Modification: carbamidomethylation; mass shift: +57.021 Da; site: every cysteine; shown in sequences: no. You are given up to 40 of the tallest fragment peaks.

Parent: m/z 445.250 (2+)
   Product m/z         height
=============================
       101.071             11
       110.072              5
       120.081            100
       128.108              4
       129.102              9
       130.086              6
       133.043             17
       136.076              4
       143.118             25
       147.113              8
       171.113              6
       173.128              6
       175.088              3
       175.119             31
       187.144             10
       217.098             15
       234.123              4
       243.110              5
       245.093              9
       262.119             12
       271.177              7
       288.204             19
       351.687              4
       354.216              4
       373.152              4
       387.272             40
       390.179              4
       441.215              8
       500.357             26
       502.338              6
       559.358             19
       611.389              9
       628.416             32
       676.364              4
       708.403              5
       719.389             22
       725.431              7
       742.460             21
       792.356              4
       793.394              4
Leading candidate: GLCGTLLR 99%
Mods: only the fixed ones; Neutral mass: 888.485 Da
Explained peaks:
  175.119 y(1)
  288.204 y(2)
  502.338 y(4)
  559.358 y(5)
  719.389 y(6)
  171.113 b(2)
  271.177 y(2)-NH3
  351.687 y(6)-NH3++
  143.118 a(2)
  133.043 imm(C(cam))
Likely also present: FNQIVLR (2+, m/z 445.27): b(2) 262.119, y(3) 387.272, b(3) 390.179, y(4) 500.357, y(5) 628.416, y(6) 742.460

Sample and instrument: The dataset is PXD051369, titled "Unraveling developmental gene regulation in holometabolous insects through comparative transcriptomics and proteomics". Organism of origin: Bombyx mori. Experimental condition: material: whole animal; time: pupa, day 3 post-pupation; stage: pupa. Proteolytic enzyme: trypsin. Which instrument and fragmentation? Orbitrap Exploris 480 and HCD.